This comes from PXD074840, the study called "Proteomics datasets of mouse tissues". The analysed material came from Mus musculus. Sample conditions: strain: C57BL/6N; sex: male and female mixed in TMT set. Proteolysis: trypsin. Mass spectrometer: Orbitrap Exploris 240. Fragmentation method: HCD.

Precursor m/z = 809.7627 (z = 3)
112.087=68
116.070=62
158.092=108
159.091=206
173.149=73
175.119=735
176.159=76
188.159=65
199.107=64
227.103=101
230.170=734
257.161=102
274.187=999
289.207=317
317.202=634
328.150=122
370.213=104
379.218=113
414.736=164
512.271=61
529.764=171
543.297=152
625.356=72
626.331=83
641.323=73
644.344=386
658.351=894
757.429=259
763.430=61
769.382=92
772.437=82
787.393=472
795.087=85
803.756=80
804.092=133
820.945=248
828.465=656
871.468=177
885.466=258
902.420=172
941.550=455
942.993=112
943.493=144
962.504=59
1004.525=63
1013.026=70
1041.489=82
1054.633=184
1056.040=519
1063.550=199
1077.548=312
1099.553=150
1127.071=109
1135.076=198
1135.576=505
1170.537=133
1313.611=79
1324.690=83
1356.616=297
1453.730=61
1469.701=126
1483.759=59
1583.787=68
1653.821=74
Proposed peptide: [TMT6plex]-SPETIALIWERDEPGTEVR (confidence 99%)
Modified residues: a TMT 6/10/11-plex tag on the N-terminus | Elemental formula: C104[13C]4H172N27[15N]O35 | Precursor mass error: +0.8 ppm | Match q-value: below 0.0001 | Protein match: Acetyl-coenzyme A synthetase 2-like, mitochondrial (Acss1, Q99NB1) | Species: Mus musculus | Measured neutral mass: 2426.266 Da | Order not fixed by the main ion series: P2-E3, W9-E10, P14-G15
Peaks accounted for:
  274.19 y2
  658.35 y6
  175.12 y1
  230.17 intact tag
  828.47 b6
  317.20 b1
  1056.04 y18^2+
  787.39 y7
  941.55 b7
  644.34 b4
  289.21 a1
  1077.55 b17^2+
  1356.62 y11-NH3
  757.43 b5
  885.47 b13^2+
  820.95 b12^2+
  159.09 W immonium
  1054.63 b8
  902.42 y8
  529.76 y9^2+
  543.30 b3
  943.49 y16^2+ 13C
  1170.54 y10-NH3
  804.09 precursor-NH3^3+
  1469.70 y12-NH3
  328.15 int. PET
  942.99 y16^2+
  158.09 y1-NH3
  257.16 y2-NH3
  227.10 int. PE
  769.38 y7-H2O
  626.33 b4-H2O
  1041.49 y9-NH3
  803.76 precursor-H2O^3+
  1653.82 y14-NH3
  641.32 y6-NH3
  625.36 int. PETIAL
  1013.03 b16^2+
  112.09 R-NH3 immonium
  199.11 int. PE-CO
  763.43 b11^2+
  512.27 int. PETIA
  962.50 b15^2+